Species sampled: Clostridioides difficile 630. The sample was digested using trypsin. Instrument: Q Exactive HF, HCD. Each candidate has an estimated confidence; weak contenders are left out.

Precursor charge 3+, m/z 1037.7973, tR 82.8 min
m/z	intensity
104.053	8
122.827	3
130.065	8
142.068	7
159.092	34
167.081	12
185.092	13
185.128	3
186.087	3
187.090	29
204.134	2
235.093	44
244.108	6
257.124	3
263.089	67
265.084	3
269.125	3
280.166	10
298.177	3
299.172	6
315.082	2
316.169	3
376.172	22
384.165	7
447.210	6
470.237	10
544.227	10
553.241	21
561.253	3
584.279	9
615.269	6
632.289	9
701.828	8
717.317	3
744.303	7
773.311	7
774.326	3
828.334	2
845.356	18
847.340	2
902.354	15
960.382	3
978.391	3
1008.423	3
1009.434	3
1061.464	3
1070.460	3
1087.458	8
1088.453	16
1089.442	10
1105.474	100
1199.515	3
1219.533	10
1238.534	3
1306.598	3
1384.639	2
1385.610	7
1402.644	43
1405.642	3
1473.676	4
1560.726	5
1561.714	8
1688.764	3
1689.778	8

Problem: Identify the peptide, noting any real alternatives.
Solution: MMIANATGC[Carbamidomethyl]SSIWGASAPSIPYTC[Carbamidomethyl]NHEGK
Confidence in the match: high
Alternatives: none

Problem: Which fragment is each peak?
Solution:
* 1105.474 = y_9
* 263.089 = b_2
* 235.093 = a_2
* 1402.644 = y_12
* 159.092 = imm(W)
* 376.172 = b_3
* 553.241 = y_9^2
* 845.356 = y_7
* 1088.453 = y_9-NH3
* 185.092 = int. PS
* 167.081 = int. PS-H2O
* 280.166 = int. PSI-H2O
* 544.227 = b_5-NH3
* 470.237 = y_4
* 1219.533 = b_12-H2O
* 632.289 = b_6
* 584.279 = y_5
* 1087.458 = y_9-H2O
* 104.053 = imm(M)
* 701.828 = y_12^2
* 744.303 = y_6
* 1385.610 = y_12-NH3
* 299.172 = int. IAN
* 447.210 = b_4
* 244.108 = int. WG
* 615.269 = b_6-NH3
* 1560.726 = y_14
* 1473.676 = y_13
* 1009.434 = y_8 isotope
* 1008.423 = y_8
* 316.169 = int. MIA
* 186.087 = int. AN
* 257.124 = int. ANA
* 1688.764 = y_16
* 298.177 = int. PSI
* 561.253 = b_5
* 185.128 = int. IA
* 828.334 = y_7-NH3
* 204.134 = y_2
* 1384.639 = y_12-H2O

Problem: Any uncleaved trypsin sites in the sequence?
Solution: None present.